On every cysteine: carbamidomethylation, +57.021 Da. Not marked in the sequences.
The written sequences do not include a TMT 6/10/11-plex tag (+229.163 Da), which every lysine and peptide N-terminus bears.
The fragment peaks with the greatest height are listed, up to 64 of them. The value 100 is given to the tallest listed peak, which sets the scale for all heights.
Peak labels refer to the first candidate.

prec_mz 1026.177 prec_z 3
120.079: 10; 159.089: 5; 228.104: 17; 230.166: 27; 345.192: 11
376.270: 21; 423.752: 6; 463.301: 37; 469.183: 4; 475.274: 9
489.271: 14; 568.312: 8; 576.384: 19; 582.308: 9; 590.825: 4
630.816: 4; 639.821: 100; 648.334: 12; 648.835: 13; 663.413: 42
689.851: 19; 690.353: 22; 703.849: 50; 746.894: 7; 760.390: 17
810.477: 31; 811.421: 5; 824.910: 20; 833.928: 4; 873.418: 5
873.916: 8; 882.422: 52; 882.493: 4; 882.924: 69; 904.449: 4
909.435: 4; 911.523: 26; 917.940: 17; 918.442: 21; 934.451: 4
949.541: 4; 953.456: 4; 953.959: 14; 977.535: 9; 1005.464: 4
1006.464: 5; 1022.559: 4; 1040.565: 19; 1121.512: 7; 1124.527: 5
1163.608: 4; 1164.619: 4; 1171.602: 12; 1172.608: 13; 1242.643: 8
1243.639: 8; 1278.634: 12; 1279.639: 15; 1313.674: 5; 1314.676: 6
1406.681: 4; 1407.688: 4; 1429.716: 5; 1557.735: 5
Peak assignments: y1 +K 376.270; y2 +S 463.301; y3 +L 576.384; y4 +S 663.413; y5 +F 810.477; y6 +T 911.523; y7 +E 1040.565; y8 +M 1171.602; y9 +A 1242.643; y10 +A 1313.674; y12 +ED 1557.735; b1 +D 345.192; b4++ +KGS 423.752; b5 +M 977.535; b5++ 489.271; b6 +W 1163.608; b6++ 582.308; b7 +D 1278.634; b7++ 639.821; b8 +Q 1406.681; b8++ 703.849; b9++ +L 760.390; b10++ +E 824.910; b11++ +D 882.422; b12++ +A 917.940; b13++ +A 953.456; y7-H2O 1022.559; y10-H2O++ 648.334; b7-H2O++ 630.816; b11-H2O++ 873.418; b11-NH3++ 873.916; b12-NH3++ 909.435; a5 949.541; immonium F 120.079; immonium W 159.089; whole tag 230.166; y10-H2O++ isotope 648.835; b11++ isotope 882.924; b12++ isotope 918.442; b6 isotope 1164.619; y8 isotope 1172.608; y9 isotope 1243.639; b7 isotope 1279.639; y10 isotope 1314.676; b8 isotope 1407.688
Best match: DKGSMWDQLEDAAMETFSLSK
Confidence in the match: very strong
Mods: only the fixed ones | Chemical formula: C126[13C]12H217N28[15N]3O43S2 | Calculated mass: 3075.5502 Da | Bonds covered: 18 of 20 | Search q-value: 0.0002 | Protein: MAP kinase-activating death domain protein (Madd, Q80U28) | Protein positions: 1288-1308 | Organism: Mus musculus | Measured neutral mass: 3075.509 Da

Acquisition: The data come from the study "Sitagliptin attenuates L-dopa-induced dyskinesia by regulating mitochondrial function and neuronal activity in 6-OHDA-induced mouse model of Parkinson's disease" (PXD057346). The material is from Mus musculus. Experimental condition: run type: fraction series; material: striatum; mixed conditions: vehicle + L-dopa and sitagliptin + L-dopa; fraction: fraction 09. Digestion enzyme: trypsin. How were the spectra acquired? On Orbitrap Exploris 240, using HCD.